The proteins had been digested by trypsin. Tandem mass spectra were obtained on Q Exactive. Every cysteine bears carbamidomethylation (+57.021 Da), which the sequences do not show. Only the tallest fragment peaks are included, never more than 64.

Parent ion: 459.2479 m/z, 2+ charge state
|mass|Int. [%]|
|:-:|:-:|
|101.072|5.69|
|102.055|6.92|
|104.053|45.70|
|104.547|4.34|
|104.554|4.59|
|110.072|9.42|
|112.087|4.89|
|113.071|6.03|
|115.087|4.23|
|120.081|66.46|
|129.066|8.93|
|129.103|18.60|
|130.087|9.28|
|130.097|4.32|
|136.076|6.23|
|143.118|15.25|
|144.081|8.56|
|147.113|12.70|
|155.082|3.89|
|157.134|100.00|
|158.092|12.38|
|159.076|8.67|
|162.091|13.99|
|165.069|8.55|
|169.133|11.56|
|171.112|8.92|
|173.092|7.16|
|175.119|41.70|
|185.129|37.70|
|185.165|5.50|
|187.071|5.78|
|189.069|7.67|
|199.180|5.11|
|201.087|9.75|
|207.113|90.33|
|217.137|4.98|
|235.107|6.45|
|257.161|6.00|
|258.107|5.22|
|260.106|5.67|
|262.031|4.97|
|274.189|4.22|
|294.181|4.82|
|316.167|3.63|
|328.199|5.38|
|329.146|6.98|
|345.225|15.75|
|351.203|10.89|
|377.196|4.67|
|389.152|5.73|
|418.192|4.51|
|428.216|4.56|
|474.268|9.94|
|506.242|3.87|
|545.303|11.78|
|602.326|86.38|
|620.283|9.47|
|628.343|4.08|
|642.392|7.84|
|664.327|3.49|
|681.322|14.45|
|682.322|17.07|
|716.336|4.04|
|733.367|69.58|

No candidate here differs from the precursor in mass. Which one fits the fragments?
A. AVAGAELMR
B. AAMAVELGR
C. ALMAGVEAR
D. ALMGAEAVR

D - ALMGAEAVR.

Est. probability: 99%
Marked peaks: 175.119 y1 +R, 274.189 y2 +V, 345.225 y3 +A, 474.268 y4 +E, 545.303 y5 +A, 602.326 y6 +G, 733.367 y7 +M, 185.129 b2 +AL, 316.167 b3 +M, 158.092 y1-17, 257.161 y2-17, 328.199 y3-17, 716.336 y7-17, 157.134 a2, 101.072 internal GA-28, 129.066 internal GA, 143.118 internal AV-28, 171.112 internal AV, 173.092 internal AE-28, 189.069 internal MG, 201.087 internal AE, 258.107 internal GAE, 260.106 internal MGA, 329.146 internal GAEA, 389.152 internal MGAE, 102.055 imm. E, 104.053 imm. M, 112.087 imm. R-17